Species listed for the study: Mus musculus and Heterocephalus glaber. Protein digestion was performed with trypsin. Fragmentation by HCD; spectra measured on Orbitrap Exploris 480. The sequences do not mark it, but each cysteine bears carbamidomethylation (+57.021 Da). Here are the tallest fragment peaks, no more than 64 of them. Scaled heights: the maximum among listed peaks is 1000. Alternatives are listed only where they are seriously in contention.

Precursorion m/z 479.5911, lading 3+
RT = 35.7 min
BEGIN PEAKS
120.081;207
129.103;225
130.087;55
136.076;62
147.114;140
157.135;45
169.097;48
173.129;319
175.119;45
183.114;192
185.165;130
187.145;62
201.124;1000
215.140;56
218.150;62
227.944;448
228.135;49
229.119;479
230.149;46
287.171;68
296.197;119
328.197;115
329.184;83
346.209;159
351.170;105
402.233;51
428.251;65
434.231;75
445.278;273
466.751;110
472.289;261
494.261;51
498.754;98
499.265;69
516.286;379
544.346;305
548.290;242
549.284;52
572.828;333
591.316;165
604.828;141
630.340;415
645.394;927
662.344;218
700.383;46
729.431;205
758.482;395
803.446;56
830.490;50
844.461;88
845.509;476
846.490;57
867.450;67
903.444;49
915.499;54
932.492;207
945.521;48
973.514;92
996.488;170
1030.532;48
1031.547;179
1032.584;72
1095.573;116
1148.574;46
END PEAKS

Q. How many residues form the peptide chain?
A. 12 amino acid residues.

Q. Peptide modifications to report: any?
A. Yes. Modification entry: oxidation on M11.

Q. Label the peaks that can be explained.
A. 147.114 y1 +K; 351.170 y3 +GM[Oxidation]; 867.450 y7; 434.231 y7²⁺; 996.488 y8 +E; 498.754 y8²⁺; 1095.573 y9 +V; 548.290 y9²⁺; 604.828 y10²⁺ +I; 662.344 y11²⁺ +D; 229.119 b2 +ID; 494.261 b8²⁺; 129.103 y1-H2O; 130.087 y1-NH3; 230.149 y2-CH4SO; 287.171 y3-CH4SO; 402.233 y7-CH4SO²⁺; 466.751 y8-CH4SO²⁺; 516.286 y9-CH4SO²⁺; 572.828 y10-CH4SO²⁺; 630.340 y11-CH4SO²⁺; 201.124 a2; 499.265 VENR internal; 120.081 F immonium

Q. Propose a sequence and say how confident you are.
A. IDIVENRFVGM[Oxidation]K
Confidence in the match: 99%
Looks chimeric with: LSITVVQAK (2+, m/z 479.80): 218.150 y2; 346.209 y3; 445.278 y4; 544.346 y5; 645.394 y6; 758.482 y7; 845.509 y8